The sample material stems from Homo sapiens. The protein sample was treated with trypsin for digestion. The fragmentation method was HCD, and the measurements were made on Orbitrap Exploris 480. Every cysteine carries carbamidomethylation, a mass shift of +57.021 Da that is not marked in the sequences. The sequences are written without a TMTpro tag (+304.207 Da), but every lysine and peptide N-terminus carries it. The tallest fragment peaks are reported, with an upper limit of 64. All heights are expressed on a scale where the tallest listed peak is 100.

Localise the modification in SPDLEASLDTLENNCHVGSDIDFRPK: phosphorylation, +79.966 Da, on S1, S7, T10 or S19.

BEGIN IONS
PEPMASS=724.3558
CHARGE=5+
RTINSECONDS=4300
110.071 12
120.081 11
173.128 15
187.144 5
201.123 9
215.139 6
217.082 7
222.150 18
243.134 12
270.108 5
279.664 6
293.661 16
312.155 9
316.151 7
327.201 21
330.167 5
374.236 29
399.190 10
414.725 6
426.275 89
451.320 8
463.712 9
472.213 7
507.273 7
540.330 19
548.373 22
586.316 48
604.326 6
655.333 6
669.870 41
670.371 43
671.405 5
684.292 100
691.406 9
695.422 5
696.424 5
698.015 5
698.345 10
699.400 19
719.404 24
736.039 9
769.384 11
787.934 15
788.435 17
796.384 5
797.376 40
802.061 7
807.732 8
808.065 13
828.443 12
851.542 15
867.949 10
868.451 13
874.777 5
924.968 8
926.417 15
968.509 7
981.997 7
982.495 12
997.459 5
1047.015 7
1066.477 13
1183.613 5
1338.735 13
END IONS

So it is S1: S[+79.9663]PDLEASLDTLENNCHVGSDIDFRPK. The fragment evidence, b3+ at 684.292, b4+ at 797.376 and b5+ at 926.417, agrees with S1 but not with S7. When tested against b3+ at 684.292, b4+ at 797.376 and b5+ at 926.417, the placement at S1 holds and the placement at T10 does not. Judged by y9++ at 669.870, b3+ at 684.292 and b4+ at 797.376, the fit is to S1 and not to S19.

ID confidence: 0.99
Explained peaks: b3+ = 684.29, y4++ = 426.28, b3-H3PO4+ = 586.32, y9++ iso1 = 670.37, y9++ = 669.87, b4+ = 797.38, y10++ = 719.40, y2+ = 548.37, y6++ = 540.33, b4-H3PO4+ = 699.40, y11++ iso1 = 788.44, y11++ = 787.93, b5+ = 926.42, internal SL-CO = 173.13, y4+ = 851.54, y9+ = 1338.74, b7-H2O+ = 1066.48, y18+++ iso1 = 808.07, y12++ iso1 = 868.45, internal LE = 243.13, y14++ iso1 = 982.50, immonium H = 110.07, b5-H3PO4+ = 828.44, immonium F = 120.08, y17+++ = 769.38, y15+++ iso1 = 698.35, y12++ = 867.95, internal SL = 201.12, internal LDT-H2O = 312.16, y1+ = 451.32, y18+++ = 807.73, y13++ = 924.97, y14++ = 982.00, internal DT = 217.08, internal SLD = 316.15, b1+ = 472.21, internal TL = 215.14, internal LDT = 330.17, b6+ = 997.46, y15+++ = 698.02, internal TL-CO = 187.14